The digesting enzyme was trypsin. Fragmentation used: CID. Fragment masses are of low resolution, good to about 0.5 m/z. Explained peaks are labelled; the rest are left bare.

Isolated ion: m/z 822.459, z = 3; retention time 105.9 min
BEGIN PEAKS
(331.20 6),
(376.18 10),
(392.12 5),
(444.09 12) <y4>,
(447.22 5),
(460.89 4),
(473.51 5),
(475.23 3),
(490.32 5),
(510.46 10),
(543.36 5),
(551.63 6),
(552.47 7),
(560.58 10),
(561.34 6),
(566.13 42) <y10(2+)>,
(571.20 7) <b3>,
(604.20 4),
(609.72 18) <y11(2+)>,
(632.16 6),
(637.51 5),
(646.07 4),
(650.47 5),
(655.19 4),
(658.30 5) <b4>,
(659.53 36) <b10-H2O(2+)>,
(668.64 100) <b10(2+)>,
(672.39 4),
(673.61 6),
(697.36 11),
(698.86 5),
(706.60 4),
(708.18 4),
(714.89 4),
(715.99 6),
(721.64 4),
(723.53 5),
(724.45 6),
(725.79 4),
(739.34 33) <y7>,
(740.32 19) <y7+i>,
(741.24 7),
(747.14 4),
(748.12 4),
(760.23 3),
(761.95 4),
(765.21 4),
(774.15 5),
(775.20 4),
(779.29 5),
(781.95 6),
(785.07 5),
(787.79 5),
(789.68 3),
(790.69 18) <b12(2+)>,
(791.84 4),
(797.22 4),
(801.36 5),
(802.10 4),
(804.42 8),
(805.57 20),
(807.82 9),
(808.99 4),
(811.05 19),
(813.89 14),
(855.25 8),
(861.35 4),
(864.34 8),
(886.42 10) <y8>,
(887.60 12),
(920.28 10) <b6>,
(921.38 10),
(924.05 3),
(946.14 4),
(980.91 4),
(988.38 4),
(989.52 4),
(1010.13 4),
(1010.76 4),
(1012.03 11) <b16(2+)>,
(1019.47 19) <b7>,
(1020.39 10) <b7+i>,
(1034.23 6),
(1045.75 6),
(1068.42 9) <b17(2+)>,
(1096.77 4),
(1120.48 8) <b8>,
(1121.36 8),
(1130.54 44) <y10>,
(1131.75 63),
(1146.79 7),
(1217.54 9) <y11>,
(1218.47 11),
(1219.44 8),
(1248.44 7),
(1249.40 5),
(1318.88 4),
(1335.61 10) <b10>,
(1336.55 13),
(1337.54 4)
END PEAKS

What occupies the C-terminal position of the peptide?
R, that is, arginine.

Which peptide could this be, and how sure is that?
- [TMT6plex]-EVLSFDVTQSPFFPVVLGVR (high)

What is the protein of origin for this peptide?
Retrotransposon-derived protein PEG10 (PEG10, Q86TG7), residues 428 to 447.

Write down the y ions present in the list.
y4, y7, y8, y10 and y11.

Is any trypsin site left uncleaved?
No missed cleavages.